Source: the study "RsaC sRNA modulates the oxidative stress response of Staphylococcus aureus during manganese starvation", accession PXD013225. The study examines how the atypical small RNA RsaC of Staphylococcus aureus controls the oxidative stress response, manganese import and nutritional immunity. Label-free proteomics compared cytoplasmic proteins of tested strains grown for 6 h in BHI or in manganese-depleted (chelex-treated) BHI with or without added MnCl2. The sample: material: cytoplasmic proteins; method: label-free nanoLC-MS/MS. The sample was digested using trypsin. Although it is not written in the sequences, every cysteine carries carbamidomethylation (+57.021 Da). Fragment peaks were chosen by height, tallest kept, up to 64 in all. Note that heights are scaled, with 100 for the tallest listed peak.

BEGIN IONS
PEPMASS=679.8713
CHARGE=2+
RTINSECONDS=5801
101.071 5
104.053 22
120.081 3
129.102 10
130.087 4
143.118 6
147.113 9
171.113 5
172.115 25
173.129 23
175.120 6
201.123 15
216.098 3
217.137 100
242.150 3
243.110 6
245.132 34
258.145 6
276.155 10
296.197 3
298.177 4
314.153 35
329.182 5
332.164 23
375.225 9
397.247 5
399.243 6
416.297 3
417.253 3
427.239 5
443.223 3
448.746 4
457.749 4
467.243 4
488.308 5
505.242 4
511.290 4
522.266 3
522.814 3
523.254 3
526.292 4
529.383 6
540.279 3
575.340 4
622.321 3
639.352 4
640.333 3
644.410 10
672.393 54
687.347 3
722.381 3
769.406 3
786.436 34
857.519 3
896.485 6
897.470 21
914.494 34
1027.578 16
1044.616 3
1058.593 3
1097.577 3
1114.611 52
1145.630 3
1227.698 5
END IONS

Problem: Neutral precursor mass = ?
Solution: Taking the proton mass 1.00728 off the m/z and then multiplying by 2 gives 1357.728 Da.

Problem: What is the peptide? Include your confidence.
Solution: MLSIQNPSLVEK, probability 0.99

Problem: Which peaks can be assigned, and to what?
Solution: 147.11 y1 | 276.16 y2 | 375.23 y3 | 488.31 y4 | 575.34 y5 | 672.39 y6 | 786.44 y7 | 914.49 y8 | 457.75 y8++ | 1027.58 y9 | 1114.61 y10 | 1227.70 y11 | 245.13 b2 | 332.16 b3 | 687.35 b6 | 129.10 y1-H2O | 130.09 y1-NH3 | 258.15 y2-H2O | 769.41 y7-NH3 | 896.49 y8-H2O | 897.47 y8-NH3 | 448.75 y8-H2O++ | 1097.58 y10-NH3 | 314.15 b3-H2O | 427.24 b4-H2O | 217.14 a2 | 173.13 internal-LS-CO | 201.12 internal-LS | 242.15 internal-IQ | 243.11 internal-QN | 298.18 internal-PSL | 329.18 internal-SIQ | 397.25 internal-PSLV | 443.22 internal-SIQN | 101.07 Imm-Q | 104.05 Imm-M
Probably co-isolated: VATSRPQDNKSFSSNNTTTNTSSNNVDILKR/5 at m/z 680.14, with 171.11 b2 | 175.12 y1 | 416.30 y3 | 529.38 y4 | 644.41 y5 | 857.52 y7 | 1058.59 y9 | 1145.63 y10